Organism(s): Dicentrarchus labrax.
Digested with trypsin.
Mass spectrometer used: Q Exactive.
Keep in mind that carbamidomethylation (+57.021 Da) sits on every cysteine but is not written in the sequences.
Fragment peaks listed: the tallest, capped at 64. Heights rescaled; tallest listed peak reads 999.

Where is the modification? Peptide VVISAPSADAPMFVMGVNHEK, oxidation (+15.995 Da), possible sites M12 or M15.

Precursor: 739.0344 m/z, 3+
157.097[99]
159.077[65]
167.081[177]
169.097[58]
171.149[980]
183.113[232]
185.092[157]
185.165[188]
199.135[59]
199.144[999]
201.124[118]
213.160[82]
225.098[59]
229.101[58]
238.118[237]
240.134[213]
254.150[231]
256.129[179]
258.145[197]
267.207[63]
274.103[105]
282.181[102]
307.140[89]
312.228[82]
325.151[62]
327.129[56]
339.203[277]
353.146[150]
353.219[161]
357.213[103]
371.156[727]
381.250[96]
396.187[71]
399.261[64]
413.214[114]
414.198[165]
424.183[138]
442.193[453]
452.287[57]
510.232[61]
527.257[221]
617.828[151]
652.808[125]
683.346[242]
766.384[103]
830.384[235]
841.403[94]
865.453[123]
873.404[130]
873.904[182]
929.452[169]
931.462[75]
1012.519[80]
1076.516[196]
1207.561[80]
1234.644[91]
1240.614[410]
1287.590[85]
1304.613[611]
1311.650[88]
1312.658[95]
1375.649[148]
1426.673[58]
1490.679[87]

On the basis of y(7) at 830.384, y(8) at 929.452 and y(9) at 1076.516, the site that fits is M15, not M12. The peptide is VVISAPSADAPMFVM[+15.9949]GVNHEK; the site is M15.

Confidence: 99%
Marked peaks: 157.097 (int GV) | 159.077 (int SA) | 167.081 (int PS-H2O) | 169.097 (int AP) | 171.149 (a(2)) | 183.113 (int IS-H2O) | 185.092 (int PS) | 185.165 (int VI-CO) | 199.144 (b(2)) | 201.124 (int IS) | 213.160 (int VI) | 229.101 (int PM) | 238.118 (int SAP-H2O) | 256.129 (int SAP) | 258.145 (y(2)-H2O) | 274.103 (int SAD) | 312.228 (b(3)) | 371.156 (int PSAD) | 381.250 (b(4)-H2O) | 396.187 (y(3)-NH3) | 399.261 (b(4)) | 413.214 (y(3)) | 442.193 (int PSADA) | 452.287 (b(5)-H2O) | 510.232 (y(4)-NH3) | 527.257 (y(4)) | 652.808 (y(11)^2) | 683.346 (y(6)) | 766.384 (y(7)-CH4SO) | 830.384 (y(7)) | 841.403 (y(16)-CH4SO^2) | 865.453 (y(8)-CH4SO) | 873.404 (y(16)^2) | 873.904 (y(16)^2+i) | 929.452 (y(8)) | 1012.519 (y(9)-CH4SO) | 1076.516 (y(9)) | 1207.561 (y(10)) | 1240.614 (y(11)-CH4SO) | 1287.590 (y(11)-NH3) | 1304.613 (y(11)) | 1311.650 (y(12)-CH4SO) | 1312.658 (y(12)-CH4SO+i) | 1375.649 (y(12)) | 1426.673 (y(13)-CH4SO) | 1490.679 (y(13))